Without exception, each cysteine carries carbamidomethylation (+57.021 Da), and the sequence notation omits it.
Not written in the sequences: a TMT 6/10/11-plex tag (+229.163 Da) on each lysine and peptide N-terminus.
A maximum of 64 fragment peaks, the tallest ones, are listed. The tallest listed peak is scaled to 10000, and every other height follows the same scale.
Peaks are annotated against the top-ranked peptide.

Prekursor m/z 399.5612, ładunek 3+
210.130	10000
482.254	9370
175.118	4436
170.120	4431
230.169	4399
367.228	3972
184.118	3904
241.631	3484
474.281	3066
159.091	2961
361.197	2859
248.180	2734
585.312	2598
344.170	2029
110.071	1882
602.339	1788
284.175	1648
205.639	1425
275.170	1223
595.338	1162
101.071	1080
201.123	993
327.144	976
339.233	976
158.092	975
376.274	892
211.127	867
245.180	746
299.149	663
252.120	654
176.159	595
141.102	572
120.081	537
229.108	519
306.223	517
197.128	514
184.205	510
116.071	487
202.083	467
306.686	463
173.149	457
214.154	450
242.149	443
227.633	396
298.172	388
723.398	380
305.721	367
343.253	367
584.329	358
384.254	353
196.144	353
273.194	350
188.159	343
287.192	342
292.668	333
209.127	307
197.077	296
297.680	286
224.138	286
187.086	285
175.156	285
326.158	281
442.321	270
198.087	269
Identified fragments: 101.071: imm(Q); 110.071: imm(H); 158.092: y1-NH3; 159.091: imm(W); 175.118: y1; 184.118: b1^2; 214.154: int LQ-CO; 230.169: cleaved tag; 241.631: b2^2; 242.149: int LQ; 298.172: b3^2; 339.233: a1; 344.170: y2-NH3; 361.197: y2; 367.228: b1; 474.281: y3; 482.254: b2; 584.329: y4-H2O; 585.312: y4-NH3; 595.338: b3; 602.339: y4; 723.398: b4
Sequences that fit:
* HDLQIWR (confident)
Mods: only the fixed ones; Chemical formula: C52[13C]4H86N15[15N]O13; Theoretical neutral mass: 1195.6665 Da; Backbone bonds with an ion: 6 of 6; Protein match: Ubiquitin-associated domain-containing protein 2 (Ubac2, Q8R1K1); Protein's organism: Mus musculus; Residues whose order the peaks leave open: none

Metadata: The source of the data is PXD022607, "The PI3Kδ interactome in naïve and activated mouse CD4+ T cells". The sample was sourced from Mus musculus. Affinity purification of biotin-tagged PI3K p110δ from primary mouse CD4+ T cells, compared with control purifications from BirA-only mice, identifies the p110δ interactome. Purifications from unstimulated and TCR-stimulated cells were compared, and the interactome of naïve CD4+ T cells was compared with that of IL-2-expanded T cell blasts. Three independent experiments were TMT10plex-labelled and pooled. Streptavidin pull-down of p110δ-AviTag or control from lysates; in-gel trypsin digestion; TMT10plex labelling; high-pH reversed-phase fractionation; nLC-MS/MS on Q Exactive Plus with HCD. Conditions of this sample: material: CD4+ T cell blasts; extract: streptavidin affinity purification; mixed: p110δ-AviTag vs control pull-down, unstimulated vs TCR-stimulated. Digestion: trypsin. MS/MS on Q Exactive Plus, fragmentation by HCD.